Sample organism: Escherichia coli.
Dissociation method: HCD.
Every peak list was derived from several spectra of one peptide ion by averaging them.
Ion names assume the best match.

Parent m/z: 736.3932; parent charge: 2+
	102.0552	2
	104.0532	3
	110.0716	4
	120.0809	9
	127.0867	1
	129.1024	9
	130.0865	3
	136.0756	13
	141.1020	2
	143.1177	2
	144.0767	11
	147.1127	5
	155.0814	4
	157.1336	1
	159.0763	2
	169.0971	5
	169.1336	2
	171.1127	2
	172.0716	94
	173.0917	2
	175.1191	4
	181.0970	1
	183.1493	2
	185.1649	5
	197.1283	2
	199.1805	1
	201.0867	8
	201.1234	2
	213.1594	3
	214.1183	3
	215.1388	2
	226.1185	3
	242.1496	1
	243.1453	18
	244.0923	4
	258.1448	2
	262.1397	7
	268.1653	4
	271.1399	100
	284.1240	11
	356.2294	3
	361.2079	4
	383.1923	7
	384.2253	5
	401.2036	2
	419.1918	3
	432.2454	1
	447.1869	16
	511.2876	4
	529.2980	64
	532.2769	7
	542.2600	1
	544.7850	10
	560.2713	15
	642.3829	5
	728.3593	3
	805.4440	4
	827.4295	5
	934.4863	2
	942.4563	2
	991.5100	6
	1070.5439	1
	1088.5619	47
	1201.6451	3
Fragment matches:
147.1127 y1+ +K
262.1397 y2+ +D
361.2079 y3+ +V
432.2454 y4+ +A
529.2980 y5+ +P
642.3829 y6+ +I
805.4440 y7+ +Y
934.4863 y8+ +E
991.5100 y9+ +G
1088.5619 y10+ +P
544.7850 y10++
1201.6451 y11+ +I
172.0716 b2+ +(+57.02)-GG
271.1399 b3+ +V
384.2253 b4+ +I
129.1024 y1-H2O+
130.0865 y1-NH3+
511.2876 y5-H2O+
1070.5439 y10-H2O+
144.0767 a2+
243.1453 a3+
356.2294 a4+
127.0867 int(PG-CO)
141.1020 int(PA-CO)
143.1177 int(AV-CO)
155.0814 int(PG)
169.0971 int(PA)
171.1127 int(AV)
185.1649 int(VI-CO)
213.1594 int(VI)
268.1653 int(IPG)
284.1240 int(PGE)
383.1923 int(PAVD)
447.1869 int(PGEY)
560.2713 int(PGEYI)
102.0552 Imm-E
136.0756 Imm-Y
Peptide call: (+57.02)-GGVIPGEYIPAVDK
Confidence: 99%
Mods: carbamidomethylation on the N-terminus
Explained intensity: 86%
Source protein: Elongation factor G (fusA, P0A6M8)
Position in protein: 542-555
Species: Escherichia coli
Order taken from the database: G1-G2